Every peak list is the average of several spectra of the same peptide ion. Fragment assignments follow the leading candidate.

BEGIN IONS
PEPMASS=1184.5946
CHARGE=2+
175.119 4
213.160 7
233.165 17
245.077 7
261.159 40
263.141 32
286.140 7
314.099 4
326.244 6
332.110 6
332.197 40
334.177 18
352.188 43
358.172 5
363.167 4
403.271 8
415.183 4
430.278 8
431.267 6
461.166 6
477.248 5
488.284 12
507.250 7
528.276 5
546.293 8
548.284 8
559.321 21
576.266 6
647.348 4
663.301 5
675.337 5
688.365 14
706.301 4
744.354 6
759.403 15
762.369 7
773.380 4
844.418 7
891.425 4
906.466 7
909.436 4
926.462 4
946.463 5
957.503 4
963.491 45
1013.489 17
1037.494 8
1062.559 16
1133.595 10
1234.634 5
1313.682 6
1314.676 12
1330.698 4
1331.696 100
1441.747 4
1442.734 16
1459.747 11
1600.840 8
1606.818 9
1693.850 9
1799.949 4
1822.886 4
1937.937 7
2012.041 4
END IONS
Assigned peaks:
488.284: y4
559.321: y5
688.365: y6
759.403: y7
906.466: y8
963.491: y9
1062.559: y10
1133.595: y11
1234.634: y12
1331.696: y13
1459.747: y14
1606.818: y15
1693.850: y16
1822.886: y17
1937.937: y18
261.159: b2
332.197: b3
431.267: b4
546.293: b5
675.337: b6
762.369: b7
909.436: b8
1037.494: b9
358.172: y3-NH3
946.463: y9-NH3
1313.682: y13-H2O
1314.676: y13-NH3
1441.747: y14-H2O
1442.734: y14-NH3
528.276: b5-H2O
744.354: b7-H2O
891.425: b8-H2O
233.165: a2
403.271: a4
647.348: a6
245.077: int(DE)
286.140: int(AVD)
314.099: int(DES-H2O)
332.110: int(DES)
363.167: int(SFQ)
415.183: int(AVDE)
Match: FLAVDESFQPTAVGFAEALNNK (prob. 99%)
Elemental formula: C108H162N26O34 | Source protein: Acid stress chaperone HdeA (hdeA, P0AES9) | Stretches of unproven order: F1-L2, L19-K22

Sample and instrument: Sample source (organism): Escherichia coli. Fragmentation was carried out by HCD.